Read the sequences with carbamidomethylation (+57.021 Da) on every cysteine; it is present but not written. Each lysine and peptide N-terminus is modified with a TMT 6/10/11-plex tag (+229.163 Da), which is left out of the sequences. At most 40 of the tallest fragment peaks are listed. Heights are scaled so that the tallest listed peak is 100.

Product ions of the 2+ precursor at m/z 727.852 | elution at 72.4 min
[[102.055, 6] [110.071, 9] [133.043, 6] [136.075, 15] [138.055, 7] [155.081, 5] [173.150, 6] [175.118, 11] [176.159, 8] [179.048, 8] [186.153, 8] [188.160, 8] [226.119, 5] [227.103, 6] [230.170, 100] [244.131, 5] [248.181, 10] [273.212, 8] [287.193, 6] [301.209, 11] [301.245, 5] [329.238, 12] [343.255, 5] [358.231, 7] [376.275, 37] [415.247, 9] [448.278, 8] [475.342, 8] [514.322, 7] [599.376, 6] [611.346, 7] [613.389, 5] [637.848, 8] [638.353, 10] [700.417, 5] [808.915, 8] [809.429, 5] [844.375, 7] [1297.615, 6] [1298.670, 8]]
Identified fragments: 230.17 tag ion | 136.08 imm. Y | 175.12 y1 | 301.21 b1 | 273.21 a1 | 448.28 b2 | 611.35 b3 | 844.38 y7 | 133.04 imm. C(cam) | 102.06 imm. E
Peptide matches:
  AFYPGPECER (prob. 45%)
Observed mass: 1453.689 Da

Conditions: Species of origin: Equus caballus. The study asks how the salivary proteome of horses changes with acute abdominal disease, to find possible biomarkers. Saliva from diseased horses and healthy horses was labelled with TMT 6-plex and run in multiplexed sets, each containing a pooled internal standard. Experimental condition: material: saliva; mixed conditions: acute abdominal disease and healthy horses with pooled internal standard. Digestion was done with trypsin. Tandem mass spectra were obtained on Q Exactive Plus.